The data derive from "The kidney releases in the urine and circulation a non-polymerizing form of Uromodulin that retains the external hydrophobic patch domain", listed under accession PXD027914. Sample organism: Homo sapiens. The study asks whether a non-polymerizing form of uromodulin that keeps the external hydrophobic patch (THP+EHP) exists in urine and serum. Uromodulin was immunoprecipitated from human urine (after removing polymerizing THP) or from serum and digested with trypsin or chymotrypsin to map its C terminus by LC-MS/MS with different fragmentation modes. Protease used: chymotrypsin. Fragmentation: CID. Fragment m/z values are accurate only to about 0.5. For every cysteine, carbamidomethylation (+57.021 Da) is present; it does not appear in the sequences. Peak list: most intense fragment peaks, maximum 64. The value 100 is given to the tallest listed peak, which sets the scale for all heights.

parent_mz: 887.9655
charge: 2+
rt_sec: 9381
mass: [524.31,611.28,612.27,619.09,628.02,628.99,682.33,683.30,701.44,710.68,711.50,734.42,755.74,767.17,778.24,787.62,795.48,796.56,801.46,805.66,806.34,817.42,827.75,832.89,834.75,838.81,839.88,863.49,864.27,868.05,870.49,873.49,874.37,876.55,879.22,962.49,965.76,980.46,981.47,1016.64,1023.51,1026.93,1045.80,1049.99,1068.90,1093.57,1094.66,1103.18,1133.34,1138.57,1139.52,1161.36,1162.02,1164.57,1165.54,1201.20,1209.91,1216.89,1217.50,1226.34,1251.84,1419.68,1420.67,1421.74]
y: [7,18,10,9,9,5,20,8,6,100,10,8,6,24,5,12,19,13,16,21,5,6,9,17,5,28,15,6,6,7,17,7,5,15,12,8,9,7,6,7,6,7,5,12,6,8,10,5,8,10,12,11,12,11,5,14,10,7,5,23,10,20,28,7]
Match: ELLPALDEVLASDSRF
P(correct): 0.99
Modifications: none
Chemical formula: C79H127N19O27
Theoretical neutral mass: 1773.9149 Da
Precursor error: +0.9 ppm
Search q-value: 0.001
Fragment matches:
y5: 611.28
y6: 682.33
y7: 795.48
y9: 1023.51
y10: 1138.57
y13: 1419.68
y13^2: 710.68
y14^2: 767.17
b9: 980.46
b10: 1093.57
b11: 1164.57
b15^2: 805.66
b7-18: 734.42
b8-18: 863.49
b9-18: 962.49
p-18^2: 879.22
y5 13C: 612.27
y6 13C: 683.30
b11 13C: 1165.54